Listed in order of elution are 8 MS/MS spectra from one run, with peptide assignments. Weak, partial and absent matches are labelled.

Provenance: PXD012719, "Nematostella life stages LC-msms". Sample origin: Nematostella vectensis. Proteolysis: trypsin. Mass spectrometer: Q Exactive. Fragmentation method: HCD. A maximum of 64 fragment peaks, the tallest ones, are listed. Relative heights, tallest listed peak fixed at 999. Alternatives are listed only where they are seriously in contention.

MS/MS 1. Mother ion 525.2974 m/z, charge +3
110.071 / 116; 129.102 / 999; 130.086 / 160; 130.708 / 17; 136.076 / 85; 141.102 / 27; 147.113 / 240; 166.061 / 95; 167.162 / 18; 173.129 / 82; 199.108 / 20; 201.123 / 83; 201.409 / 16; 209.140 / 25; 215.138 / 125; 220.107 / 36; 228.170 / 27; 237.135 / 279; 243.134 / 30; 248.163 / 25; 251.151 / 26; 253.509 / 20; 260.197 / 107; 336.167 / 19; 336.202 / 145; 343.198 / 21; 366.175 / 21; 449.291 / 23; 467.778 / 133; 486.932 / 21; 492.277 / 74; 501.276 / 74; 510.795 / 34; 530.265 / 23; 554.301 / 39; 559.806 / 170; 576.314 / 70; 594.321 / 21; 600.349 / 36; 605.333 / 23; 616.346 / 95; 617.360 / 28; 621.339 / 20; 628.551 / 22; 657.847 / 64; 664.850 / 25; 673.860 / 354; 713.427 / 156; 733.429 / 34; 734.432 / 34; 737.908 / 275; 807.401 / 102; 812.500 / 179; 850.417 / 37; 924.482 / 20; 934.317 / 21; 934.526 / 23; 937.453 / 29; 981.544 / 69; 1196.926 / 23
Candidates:
1. VKDIHEK(cam)IMYIK	0.55
2. VKDIHE(cam)KIMYIK	0.15
3. anything else	0.30
Localization is not certain.
Peak identities for the first candidate: {"110.071": "H immonium", "129.102": "y1-H2O", "130.086": "y1-NH3", "136.076": "Y immonium", "147.113": "y1", "228.170": "b2", "260.197": "y2", "343.198": "b3", "366.175": "DIH internal", "492.277": "y11+++", "510.795": "b8++", "554.301": "y4", "559.806": "y8++", "576.314": "b9++", "616.346": "y9++", "657.847": "b10++", "664.850": "y10-H2O++", "673.860": "y10++", "737.908": "y11++", "981.544": "y7"}

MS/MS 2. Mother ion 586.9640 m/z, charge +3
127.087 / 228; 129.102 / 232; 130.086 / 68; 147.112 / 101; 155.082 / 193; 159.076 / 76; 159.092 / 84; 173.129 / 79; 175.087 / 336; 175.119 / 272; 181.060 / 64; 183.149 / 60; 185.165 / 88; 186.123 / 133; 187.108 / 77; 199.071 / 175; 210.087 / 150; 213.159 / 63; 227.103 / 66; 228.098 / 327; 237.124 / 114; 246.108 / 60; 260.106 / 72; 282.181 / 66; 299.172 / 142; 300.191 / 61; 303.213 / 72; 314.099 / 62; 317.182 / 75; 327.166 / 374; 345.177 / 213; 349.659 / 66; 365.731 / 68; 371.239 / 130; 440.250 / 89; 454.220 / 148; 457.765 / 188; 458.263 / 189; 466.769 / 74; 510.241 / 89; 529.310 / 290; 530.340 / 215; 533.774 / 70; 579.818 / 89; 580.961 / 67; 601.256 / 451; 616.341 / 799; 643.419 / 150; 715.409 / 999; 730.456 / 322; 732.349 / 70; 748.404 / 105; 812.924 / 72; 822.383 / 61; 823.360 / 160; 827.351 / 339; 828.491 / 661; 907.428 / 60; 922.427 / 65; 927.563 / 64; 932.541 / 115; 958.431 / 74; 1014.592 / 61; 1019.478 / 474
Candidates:
1. AEREDPEW(ox)SLNIKR	0.90
Cleavages seen: 8 of 13; Source protein: Vitellogenin (NEMVEDRAFT_v1g205229, A7S177); Protein's organism: Nematostella vectensis
Peak identities: {"159.092": "W immonium", "175.119": "y1", "303.213": "y2", "349.659": "b6++", "365.731": "y6++", "457.765": "y7-H2O++", "458.263": "y7-H2O++ M+1", "466.769": "y7++", "530.340": "y4", "579.818": "y9++", "580.961": "precursor-H2O+++", "601.256": "b5", "643.419": "y5", "730.456": "y6", "827.351": "b7", "932.541": "y7"}

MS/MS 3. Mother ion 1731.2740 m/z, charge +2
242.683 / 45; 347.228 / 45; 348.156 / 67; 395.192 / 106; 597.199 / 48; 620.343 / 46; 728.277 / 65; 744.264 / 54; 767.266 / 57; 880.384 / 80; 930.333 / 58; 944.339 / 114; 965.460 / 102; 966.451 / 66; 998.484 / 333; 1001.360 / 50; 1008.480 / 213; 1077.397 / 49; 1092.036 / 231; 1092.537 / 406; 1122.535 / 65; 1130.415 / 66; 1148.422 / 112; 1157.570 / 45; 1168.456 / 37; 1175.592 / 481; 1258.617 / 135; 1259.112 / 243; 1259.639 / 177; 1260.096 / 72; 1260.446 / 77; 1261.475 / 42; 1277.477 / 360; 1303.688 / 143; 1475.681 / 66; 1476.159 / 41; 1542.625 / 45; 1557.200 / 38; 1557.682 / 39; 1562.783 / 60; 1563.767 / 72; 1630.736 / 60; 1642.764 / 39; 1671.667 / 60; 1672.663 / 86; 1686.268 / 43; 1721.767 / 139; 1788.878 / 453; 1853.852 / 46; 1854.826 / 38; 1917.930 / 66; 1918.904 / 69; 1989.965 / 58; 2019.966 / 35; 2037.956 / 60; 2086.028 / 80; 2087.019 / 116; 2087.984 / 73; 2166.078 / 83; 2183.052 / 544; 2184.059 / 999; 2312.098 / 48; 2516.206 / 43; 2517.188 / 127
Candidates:
1. AEFYGC(cam)TDGFEPPAEPEC(cam)VKPLGC(cam)QC(cam)LSIK isolated at M+2	0.99
Cleavages seen: 15 of 29; Source protein: F5/8 type C domain-containing protein (NEMVEDRAFT_v1g129973, A7SSH2); Protein's organism: Nematostella vectensis
Peak identities: {"347.228": "y3", "348.156": "b3", "395.192": "EPPA internal", "620.343": "y5", "728.277": "b6", "944.339": "b8", "965.460": "y8", "1001.360": "b9", "1092.036": "y19++", "1092.537": "y19++ M+1", "1130.415": "b10-H2O", "1148.422": "b10", "1157.570": "y10-H2O", "1175.592": "y10", "1258.617": "y22++", "1259.112": "y22++ M+1", "1277.477": "b11", "1303.688": "y11", "1542.625": "b14", "1562.783": "y13", "1671.667": "b15", "1672.663": "b15 M+1", "1686.268": "y29-NH3++", "1721.767": "precursor-NH3++", "1788.878": "y15", "1917.930": "y16", "2086.028": "y18", "2087.019": "y18 M+1", "2183.052": "y19", "2184.059": "y19 M+1", "2312.098": "y20", "2516.206": "y22", "2517.188": "y22 M+1"}

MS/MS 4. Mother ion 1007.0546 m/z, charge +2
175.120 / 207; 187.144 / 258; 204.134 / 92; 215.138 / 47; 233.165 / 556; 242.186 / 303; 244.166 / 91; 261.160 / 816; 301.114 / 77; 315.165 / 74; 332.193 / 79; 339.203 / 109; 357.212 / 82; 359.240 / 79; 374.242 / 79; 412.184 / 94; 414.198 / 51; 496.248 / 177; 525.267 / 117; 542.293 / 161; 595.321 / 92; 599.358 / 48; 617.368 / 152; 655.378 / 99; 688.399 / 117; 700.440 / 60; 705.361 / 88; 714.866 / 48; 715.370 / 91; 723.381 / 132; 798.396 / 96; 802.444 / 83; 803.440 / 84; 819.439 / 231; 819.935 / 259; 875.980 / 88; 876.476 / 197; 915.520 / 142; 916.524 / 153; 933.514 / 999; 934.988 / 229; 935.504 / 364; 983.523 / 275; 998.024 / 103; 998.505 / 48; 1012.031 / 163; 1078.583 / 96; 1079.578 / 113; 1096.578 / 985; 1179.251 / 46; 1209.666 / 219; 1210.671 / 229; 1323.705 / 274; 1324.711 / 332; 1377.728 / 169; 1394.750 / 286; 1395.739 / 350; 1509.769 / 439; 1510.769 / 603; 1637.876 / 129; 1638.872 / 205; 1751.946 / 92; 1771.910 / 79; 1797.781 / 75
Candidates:
1. FIIKDANIYPIQVSFSR isolated at M+2	0.99
Cleavages seen: 12 of 16; Source protein: Hypoxia up-regulated protein 1 (NEMVEDRAFT_v1g172038, A7SM46); Protein's organism: Nematostella vectensis
Peak identities: {"175.120": "y1", "233.165": "a2", "242.186": "IK internal", "261.160": "b2", "301.114": "DAN internal", "315.165": "KDA internal", "339.203": "PIQ internal", "357.212": "IKD internal", "374.242": "b3", "414.198": "DANI internal", "496.248": "y4", "595.321": "y5", "599.358": "b5-H2O", "617.368": "b5", "688.399": "b6", "705.361": "y6-H2O", "723.381": "y6", "802.444": "b7", "803.440": "b7 M+1", "819.439": "y14++", "819.935": "y14++ M+1", "875.980": "y15++", "876.476": "y15++ M+1", "915.520": "b8", "916.524": "b8 M+1", "933.514": "y8", "1078.583": "b9", "1079.578": "b9 M+1", "1096.578": "y9", "1209.666": "y10", "1210.671": "y10 M+1", "1323.705": "y11", "1324.711": "y11 M+1", "1377.728": "y12-NH3", "1394.750": "y12", "1509.769": "y13", "1510.769": "y13 M+1", "1637.876": "y14", "1638.872": "y14 M+1"}

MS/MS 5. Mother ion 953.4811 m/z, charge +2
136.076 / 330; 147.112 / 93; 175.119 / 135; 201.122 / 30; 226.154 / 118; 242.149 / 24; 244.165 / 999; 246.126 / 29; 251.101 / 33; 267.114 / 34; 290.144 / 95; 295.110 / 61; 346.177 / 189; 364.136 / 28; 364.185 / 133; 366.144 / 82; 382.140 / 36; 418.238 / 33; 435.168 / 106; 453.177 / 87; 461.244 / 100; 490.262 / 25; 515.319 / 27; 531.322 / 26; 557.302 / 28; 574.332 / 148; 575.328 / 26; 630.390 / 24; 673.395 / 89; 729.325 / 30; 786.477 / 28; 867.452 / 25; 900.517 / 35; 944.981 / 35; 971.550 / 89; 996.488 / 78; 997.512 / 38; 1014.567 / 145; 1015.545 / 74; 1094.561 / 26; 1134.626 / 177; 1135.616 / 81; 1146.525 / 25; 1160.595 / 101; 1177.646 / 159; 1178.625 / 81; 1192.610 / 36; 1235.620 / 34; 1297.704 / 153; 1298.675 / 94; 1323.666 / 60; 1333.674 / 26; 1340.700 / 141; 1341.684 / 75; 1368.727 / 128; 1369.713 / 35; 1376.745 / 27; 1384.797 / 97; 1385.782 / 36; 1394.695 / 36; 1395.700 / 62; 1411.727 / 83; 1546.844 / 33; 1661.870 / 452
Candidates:
1. LSYMAYYNNLVLK(carb)DR	0.90
Cleavages seen: 13 of 14; Source protein: Vitellogenin (NEMVEDRAFT_v1g205229, A7S177); Protein's organism: Nematostella vectensis
Peak identities: {"136.076": "Y immonium", "175.119": "y1", "201.122": "b2", "290.144": "y2", "346.177": "b3-H2O", "364.185": "b3", "366.144": "YMA internal", "382.140": "SYM internal", "453.177": "SYMA internal", "461.244": "y3", "557.302": "y4-NH3", "574.332": "y4", "673.395": "y5", "729.325": "b6", "786.477": "y6", "900.517": "y7", "1014.567": "y8", "1160.595": "y9-NH3", "1177.646": "y9", "1323.666": "y10-NH3", "1340.700": "y10", "1394.695": "y11-NH3", "1411.727": "y11"}

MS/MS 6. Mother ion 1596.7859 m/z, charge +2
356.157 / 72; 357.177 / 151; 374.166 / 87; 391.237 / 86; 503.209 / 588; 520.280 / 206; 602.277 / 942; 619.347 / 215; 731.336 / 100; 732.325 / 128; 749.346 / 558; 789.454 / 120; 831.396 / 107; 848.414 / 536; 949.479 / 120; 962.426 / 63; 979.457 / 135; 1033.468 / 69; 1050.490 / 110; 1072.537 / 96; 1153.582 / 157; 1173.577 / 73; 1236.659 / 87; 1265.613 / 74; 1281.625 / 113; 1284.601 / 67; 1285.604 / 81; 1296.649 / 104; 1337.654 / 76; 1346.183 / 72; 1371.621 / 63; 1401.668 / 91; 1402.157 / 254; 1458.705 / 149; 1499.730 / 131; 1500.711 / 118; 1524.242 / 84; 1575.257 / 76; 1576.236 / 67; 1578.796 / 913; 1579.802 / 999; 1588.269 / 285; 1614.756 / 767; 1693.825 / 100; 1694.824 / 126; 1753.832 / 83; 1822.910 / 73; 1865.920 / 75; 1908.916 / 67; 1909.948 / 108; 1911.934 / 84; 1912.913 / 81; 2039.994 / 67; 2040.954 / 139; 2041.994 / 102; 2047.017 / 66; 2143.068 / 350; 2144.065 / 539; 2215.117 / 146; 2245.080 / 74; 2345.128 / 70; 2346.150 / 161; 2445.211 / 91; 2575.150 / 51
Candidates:
1. (cam)-TSQEVFVMAPHSKDPSIQGFC(cam)GIVEIMK	0.65
2. anything else	0.35
Peak identities: {"356.157": "b3-H2O", "357.177": "QEV internal", "374.166": "b3", "391.237": "y3", "503.209": "b4", "520.280": "y4", "602.277": "b5", "619.347": "y5", "731.336": "b6-H2O", "732.325": "b6-NH3", "749.346": "b6", "789.454": "y7", "848.414": "b7", "949.479": "y8", "962.426": "b8-NH3", "979.457": "b8", "1033.468": "b9-NH3", "1050.490": "b9", "1153.582": "y10", "1281.625": "y11", "1284.601": "b11", "1285.604": "b11 M+1", "1401.668": "b25++", "1499.730": "b13", "1578.796": "y14", "1579.802": "y14 M+1", "1588.269": "precursor-NH3++", "1614.756": "b14", "1693.825": "y15", "1694.824": "y15 M+1", "1911.934": "b17", "2039.994": "b18", "2143.068": "y19", "2144.065": "y19 M+1", "2345.128": "y21", "2346.150": "y21 M+1"}

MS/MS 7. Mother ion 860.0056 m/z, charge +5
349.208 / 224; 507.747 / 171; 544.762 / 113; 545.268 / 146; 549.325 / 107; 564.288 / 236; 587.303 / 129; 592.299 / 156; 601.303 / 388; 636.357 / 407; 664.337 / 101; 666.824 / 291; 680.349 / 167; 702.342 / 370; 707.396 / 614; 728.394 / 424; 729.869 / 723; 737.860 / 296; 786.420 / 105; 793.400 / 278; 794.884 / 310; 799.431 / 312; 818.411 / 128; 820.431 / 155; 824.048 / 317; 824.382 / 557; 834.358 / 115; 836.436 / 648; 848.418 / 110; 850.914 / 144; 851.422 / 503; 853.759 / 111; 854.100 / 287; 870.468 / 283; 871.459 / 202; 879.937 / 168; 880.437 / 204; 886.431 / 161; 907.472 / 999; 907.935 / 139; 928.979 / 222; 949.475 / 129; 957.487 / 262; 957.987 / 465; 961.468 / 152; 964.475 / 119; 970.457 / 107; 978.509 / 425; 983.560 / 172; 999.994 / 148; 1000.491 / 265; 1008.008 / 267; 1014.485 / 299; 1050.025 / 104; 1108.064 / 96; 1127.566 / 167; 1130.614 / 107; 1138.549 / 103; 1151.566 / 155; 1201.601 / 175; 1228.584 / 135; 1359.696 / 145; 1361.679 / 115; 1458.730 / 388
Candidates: no reliable match

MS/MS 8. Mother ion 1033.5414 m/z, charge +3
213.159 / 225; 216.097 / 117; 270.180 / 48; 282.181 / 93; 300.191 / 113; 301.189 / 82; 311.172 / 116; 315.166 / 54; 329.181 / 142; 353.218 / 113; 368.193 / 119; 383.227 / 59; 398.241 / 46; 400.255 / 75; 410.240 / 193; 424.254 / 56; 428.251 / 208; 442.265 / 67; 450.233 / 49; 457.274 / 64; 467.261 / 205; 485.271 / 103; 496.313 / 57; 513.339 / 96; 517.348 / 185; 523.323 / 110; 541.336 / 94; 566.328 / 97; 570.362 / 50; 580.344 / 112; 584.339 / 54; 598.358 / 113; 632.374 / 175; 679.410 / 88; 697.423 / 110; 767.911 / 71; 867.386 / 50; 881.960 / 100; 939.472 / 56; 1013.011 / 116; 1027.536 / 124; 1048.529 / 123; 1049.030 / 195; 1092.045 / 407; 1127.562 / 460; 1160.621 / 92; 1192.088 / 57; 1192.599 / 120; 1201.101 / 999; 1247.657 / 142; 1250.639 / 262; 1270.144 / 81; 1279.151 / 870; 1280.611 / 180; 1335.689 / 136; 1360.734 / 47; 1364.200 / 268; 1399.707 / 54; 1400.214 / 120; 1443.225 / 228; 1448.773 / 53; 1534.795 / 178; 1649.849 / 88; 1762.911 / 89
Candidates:
1. VLSAGLGVFASAFDIDSSLSKPTSDDTLKR isolated at M+1	0.99
Cleavages seen: 20 of 29; Source protein: Uncharacterized protein (NEMVEDRAFT_v1g247512, A7SUN8); Protein's organism: Nematostella vectensis
Peak identities: {"213.159": "b2", "216.097": "SAG internal", "270.180": "LGV internal", "282.181": "b3-H2O", "300.191": "b3", "329.181": "LSAG internal", "353.218": "b4-H2O", "400.255": "a5", "410.240": "b5-H2O", "428.251": "b5", "513.339": "a6", "517.348": "y4", "523.323": "b6-H2O", "541.336": "b6", "570.362": "a7", "580.344": "b7-H2O", "598.358": "b7", "632.374": "y5", "679.410": "b8-H2O", "697.423": "b8", "767.911": "y14++", "881.960": "y16++", "939.472": "y17++", "1013.011": "y18++", "1027.536": "precursor-NH3+++", "1048.529": "y19++", "1049.030": "y19++ M+1", "1092.045": "y20++", "1127.562": "y21++", "1160.621": "y10", "1192.088": "y22-H2O++", "1192.599": "y22-NH3++", "1201.101": "y22++", "1247.657": "y11", "1250.639": "y23++", "1270.144": "y24-H2O++", "1279.151": "y24++", "1335.689": "b14", "1360.734": "y12", "1364.200": "y26++", "1399.707": "y27++", "1400.214": "y27++ M+1", "1443.225": "y28++", "1448.773": "b15", "1534.795": "y14", "1649.849": "y15", "1762.911": "y16"}